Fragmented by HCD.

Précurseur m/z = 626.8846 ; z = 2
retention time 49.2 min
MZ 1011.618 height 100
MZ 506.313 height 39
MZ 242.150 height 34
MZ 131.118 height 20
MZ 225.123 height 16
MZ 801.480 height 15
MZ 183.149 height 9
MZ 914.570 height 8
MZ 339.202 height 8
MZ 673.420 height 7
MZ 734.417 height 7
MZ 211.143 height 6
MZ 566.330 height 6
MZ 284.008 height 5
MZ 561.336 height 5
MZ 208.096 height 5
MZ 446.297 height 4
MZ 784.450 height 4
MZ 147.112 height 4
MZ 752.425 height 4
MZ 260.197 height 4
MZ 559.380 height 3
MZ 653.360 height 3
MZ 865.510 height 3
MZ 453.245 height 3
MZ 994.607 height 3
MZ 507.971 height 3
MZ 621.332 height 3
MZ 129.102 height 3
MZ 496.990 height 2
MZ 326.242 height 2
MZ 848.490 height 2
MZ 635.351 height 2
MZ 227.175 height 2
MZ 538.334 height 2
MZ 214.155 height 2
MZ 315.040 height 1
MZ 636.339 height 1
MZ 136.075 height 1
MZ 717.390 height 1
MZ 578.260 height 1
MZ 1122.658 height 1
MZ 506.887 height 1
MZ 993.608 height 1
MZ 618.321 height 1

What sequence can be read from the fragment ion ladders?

The precursor ion (m/z 626.8846, charge 2+) has a neutral mass of 1251.755 Da.

y ladder, starting at 19.018 for water plus a proton, read from the C-terminus:
y1 147.112: +128.094 = K
y2 260.197: +113.085 = L/I
y4 446.297: +186.100 = possibly S + V (order not shown)
y5 559.380: +113.083 = L/I
y6 673.420: +114.040 = N
y7 801.480: +128.060 = Q
y8 914.570: +113.090 = L/I
y9 1011.618: +97.048 = P
Final y -> MH+: 241.14 = possibly L/I + Q (order not shown)

b ladder as read from the N-terminus, with a proton (1.007) as the base:
b2 242.150: +241.143 = possibly L/I + Q (order not shown)
b3 339.202: +97.052 = P

Combined: {241.143}PLQNL{186.100}LK. These steps give only the mass of each gap. L is written for L/I.

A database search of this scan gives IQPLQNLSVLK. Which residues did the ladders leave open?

IQ weighs 241.143, for the gap of 241.143.
SV weighs 186.100, for the gap of 186.100.
Peptide mass: 1251.755 Da (calculated).

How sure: confident, 99%
Ions assigned: 129.10 is y1-H2O; 147.11 is y1; 183.15 is internal-PL-CO; 211.14 is internal-PL; 214.16 is a2; 225.12 is b2-NH3; 242.15 is b2; 260.20 is y2; 339.20 is b3; 446.30 is y4; 453.25 is internal-PLQN; 506.31 is y9(2+); 559.38 is y5; 561.34 is y10-H2O(2+); 566.33 is internal-PLQNL; 653.36 is internal-PLQNLS; 673.42 is y6; 784.45 is y7-NH3; 801.48 is y7; 914.57 is y8; 993.61 is y9-H2O; 1011.62 is y9; 1122.66 is y10-NH3